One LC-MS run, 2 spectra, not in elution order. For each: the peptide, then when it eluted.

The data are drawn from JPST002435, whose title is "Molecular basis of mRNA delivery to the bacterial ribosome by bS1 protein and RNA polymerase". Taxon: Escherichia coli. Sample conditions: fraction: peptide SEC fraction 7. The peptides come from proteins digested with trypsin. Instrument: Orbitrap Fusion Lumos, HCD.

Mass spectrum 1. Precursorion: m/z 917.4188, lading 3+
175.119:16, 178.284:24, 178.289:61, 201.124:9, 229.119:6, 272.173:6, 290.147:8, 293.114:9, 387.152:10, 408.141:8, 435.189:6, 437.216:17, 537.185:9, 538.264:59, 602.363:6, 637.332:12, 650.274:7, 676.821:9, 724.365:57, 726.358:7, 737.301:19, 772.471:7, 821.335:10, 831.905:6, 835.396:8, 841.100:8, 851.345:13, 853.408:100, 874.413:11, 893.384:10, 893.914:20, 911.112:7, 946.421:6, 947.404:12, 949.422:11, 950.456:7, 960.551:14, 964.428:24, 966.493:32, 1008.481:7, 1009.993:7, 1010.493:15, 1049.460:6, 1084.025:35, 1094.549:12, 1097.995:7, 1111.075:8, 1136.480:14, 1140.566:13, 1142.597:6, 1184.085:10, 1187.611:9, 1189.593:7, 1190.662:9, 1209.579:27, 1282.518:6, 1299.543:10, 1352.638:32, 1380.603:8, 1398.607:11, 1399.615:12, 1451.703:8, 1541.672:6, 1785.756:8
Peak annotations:
- y1, 175.119
- y2, 290.147
- y3, 437.216
- y4, 538.264
- y5, 637.332
- y6, 724.365
- y7, 853.408
- y8, 966.493
- y9, 1094.549
- y10, 1209.579
- y11, 1352.638
- y11++, 676.821
- y12, 1451.703
- y12++, 726.358
- y15++, 893.914
- y16++, 950.456
- b2, 293.114
- b3, 408.141
- b4, 537.185
- b6, 737.301
- b7, 851.345
- b8, 964.428
- b10, 1136.480
- b11, 1299.543
- b12, 1398.607
- b13, 1541.672
- y7-H2O, 835.396
- b8-H2O, 946.421
- b8-NH3, 947.404
- b11-NH3, 1282.518
- b12-H2O, 1380.603
- int. SL, 201.124
- int. E[+14.0157]DQ, 387.152
- int. GDYV, 435.189
- b12 isotope, 1399.615
Proposed peptide: YEDESLNLGDYVE[+14.0157]DQIESVTFDR
Certainty: very likely
RT (min): 99.3

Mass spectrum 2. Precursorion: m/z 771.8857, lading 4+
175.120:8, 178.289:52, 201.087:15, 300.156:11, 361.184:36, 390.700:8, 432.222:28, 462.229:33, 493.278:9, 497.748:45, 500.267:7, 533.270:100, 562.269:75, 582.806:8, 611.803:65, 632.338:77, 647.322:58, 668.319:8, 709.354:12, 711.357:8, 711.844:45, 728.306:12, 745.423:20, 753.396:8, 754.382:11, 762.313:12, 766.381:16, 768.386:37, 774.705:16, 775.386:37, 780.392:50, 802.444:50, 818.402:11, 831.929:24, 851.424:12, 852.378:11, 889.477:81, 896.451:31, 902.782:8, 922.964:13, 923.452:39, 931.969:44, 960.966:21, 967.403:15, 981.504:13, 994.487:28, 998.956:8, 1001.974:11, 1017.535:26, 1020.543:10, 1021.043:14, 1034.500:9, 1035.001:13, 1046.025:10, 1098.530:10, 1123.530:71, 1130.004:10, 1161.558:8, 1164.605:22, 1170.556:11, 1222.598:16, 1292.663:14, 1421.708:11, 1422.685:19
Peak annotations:
- y1, 175.120
- y3, 361.184
- y4, 432.222
- y5, 533.270
- y6, 632.338
- y7, 745.423
- y8, 802.444
- y9, 889.477
- y10, 1017.535
- y11, 1164.605
- y11++, 582.806
- y12, 1292.663
- y13, 1421.708
- y13++, 711.357
- y14++, 775.386
- y15++, 831.929
- y16++, 896.451
- y17++, 931.969
- y18++, 981.504
- y19++, 1046.025
- b4, 493.278
- b6, 709.354
- b7, 780.392
- b7++, 390.700
- b8, 923.452
- b8++, 462.229
- b9, 994.487
- b9++, 497.748
- b10, 1123.530
- b10++, 562.269
- b11, 1222.598
- b11++, 611.803
- b12++, 647.322
- b13, 1422.685
- b13++, 711.844
- b14++, 768.386
- b17++, 960.966
- b18++, 1034.500
- b19++, 1098.530
- b21++, 1170.556
- y10-H2O++, 500.267
- y14-H2O++, 766.381
- y17-H2O++, 922.964
- b21-H2O++, 1161.558
- int. EA, 201.087
- int. AEV, 300.156
- b18++ isotope, 1035.001
Proposed peptide: HEIISEAE[+14.0157]AEVAEIQEQFQSGLVTAGER
Certainty: very likely
RT (min): 96.4